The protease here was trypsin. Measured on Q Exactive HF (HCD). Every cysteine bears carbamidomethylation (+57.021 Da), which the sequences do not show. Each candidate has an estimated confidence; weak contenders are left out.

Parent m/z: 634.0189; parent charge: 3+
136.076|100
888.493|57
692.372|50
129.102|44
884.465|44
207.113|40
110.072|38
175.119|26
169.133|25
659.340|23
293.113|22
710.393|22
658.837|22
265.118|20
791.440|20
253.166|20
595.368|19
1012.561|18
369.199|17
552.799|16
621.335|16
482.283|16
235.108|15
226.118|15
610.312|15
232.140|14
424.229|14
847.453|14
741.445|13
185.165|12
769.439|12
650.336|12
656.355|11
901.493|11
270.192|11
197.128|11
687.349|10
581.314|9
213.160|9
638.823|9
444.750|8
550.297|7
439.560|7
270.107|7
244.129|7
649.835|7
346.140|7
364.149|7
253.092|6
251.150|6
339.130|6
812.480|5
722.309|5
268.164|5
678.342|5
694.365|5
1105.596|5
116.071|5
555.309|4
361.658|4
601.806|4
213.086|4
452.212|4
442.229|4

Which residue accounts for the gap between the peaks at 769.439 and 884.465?
The gap amounts to 115.026; the matching residue is aspartate (D) at residue mass 115.027.

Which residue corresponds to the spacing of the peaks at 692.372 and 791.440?
gap=99.068; residue=valine (V); residue mass=99.068

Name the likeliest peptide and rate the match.
#1 LRPMTGLDKPVAAFLDR, confident

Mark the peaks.
y8 888.493, y6 692.372, b8 884.465, y1 175.119, y7 791.440, b2-NH3 253.166, b9 1012.561, y5 621.335, a7 741.445, b7 769.439, b6 656.355, b2 270.192, y8++ 444.750, y4 550.297, internal PVA 268.164, b10++ 555.309